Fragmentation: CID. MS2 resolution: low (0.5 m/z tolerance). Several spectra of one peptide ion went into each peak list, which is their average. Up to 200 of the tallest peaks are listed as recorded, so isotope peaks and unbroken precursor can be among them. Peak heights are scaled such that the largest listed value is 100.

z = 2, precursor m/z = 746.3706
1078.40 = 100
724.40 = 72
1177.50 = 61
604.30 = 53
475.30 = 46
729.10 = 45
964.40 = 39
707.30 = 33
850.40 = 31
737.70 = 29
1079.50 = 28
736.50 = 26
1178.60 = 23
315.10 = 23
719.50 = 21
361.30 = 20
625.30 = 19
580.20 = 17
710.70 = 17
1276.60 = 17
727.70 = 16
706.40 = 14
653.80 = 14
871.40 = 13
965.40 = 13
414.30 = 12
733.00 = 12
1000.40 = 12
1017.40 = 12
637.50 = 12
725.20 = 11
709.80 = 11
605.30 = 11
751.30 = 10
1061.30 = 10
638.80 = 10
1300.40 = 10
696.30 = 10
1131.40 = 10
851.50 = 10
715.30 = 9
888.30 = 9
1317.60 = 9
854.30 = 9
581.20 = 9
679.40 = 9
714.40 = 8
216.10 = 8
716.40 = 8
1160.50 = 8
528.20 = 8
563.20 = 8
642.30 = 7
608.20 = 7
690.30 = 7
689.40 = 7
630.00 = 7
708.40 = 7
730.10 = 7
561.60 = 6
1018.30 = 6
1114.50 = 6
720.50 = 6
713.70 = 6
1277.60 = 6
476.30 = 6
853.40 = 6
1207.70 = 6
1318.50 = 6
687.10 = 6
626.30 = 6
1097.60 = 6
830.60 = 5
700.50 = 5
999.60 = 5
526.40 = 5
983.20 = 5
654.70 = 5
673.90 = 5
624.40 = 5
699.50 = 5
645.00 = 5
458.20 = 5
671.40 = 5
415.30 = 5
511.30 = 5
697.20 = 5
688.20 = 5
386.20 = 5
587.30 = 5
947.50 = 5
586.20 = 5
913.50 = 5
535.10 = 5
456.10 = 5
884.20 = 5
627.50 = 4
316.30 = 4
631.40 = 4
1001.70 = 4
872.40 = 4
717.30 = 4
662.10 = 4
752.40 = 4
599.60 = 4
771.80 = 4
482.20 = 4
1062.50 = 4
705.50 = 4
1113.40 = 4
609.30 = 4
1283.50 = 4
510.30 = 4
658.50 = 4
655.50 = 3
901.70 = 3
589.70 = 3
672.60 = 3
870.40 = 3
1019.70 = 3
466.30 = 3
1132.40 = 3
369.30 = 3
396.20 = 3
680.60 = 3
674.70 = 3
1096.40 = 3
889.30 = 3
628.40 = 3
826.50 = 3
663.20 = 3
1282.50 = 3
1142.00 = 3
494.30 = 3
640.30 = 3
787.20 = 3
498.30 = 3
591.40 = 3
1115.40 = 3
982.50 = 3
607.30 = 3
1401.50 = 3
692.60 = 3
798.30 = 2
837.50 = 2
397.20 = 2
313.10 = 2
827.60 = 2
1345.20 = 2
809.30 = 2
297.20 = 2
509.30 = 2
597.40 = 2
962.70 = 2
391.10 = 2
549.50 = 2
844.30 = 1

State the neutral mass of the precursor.
That works out to 1490.727 Da: (m/z − 1.00728) × 2.

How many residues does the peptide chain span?
12 residues long.

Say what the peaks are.
- y2, 361.30
- y3, 475.30
- y4, 604.30
- y5, 751.30
- y6, 850.40
- y7, 964.40
- y8, 1078.40
- y9, 1177.50
- y10, 1276.60
- y10++, 638.80
- y11++, 696.30
- b2, 216.10
- b3, 315.10
- b4, 414.30
- b5, 528.20
- b6, 642.30
- b8, 888.30
- b9, 1017.40
- b10, 1131.40
- b11, 1317.60
- y3-NH3, 458.20
- y4-H2O, 586.20
- y9-NH3, 1160.50
- b3-H2O, 297.20
- b4-H2O, 396.20
- b5-H2O, 510.30
- b5-NH3, 511.30
- b6-NH3, 625.30
- b7-NH3, 724.40
- b8-H2O, 870.40
- b8-NH3, 871.40
- b9-NH3, 1000.40
- b10-NH3, 1114.50
- a4, 386.20
- y3 isotope, 476.30
- y4 isotope, 605.30
- b6-NH3 isotope, 626.30
- y5 isotope, 752.40
- y6 isotope, 851.50
- b8-NH3 isotope, 872.40
- b8 isotope, 889.30
- y7 isotope, 965.40
- b9 isotope, 1018.30
- y8 isotope, 1079.50
- b10-NH3 isotope, 1115.40
- b10 isotope, 1132.40
- y9 isotope, 1178.60
- y10 isotope, 1277.60
- b11 isotope, 1318.50

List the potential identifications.
TNVVNNVFENWR
Confidence: confident, 99%
Could also be: -

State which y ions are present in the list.
y2, y3, y4, y5, y6, y7, y8, y9, y10 and y11.

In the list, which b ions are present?
b2, b3, b4, b5, b6, b8, b9, b10 and b11.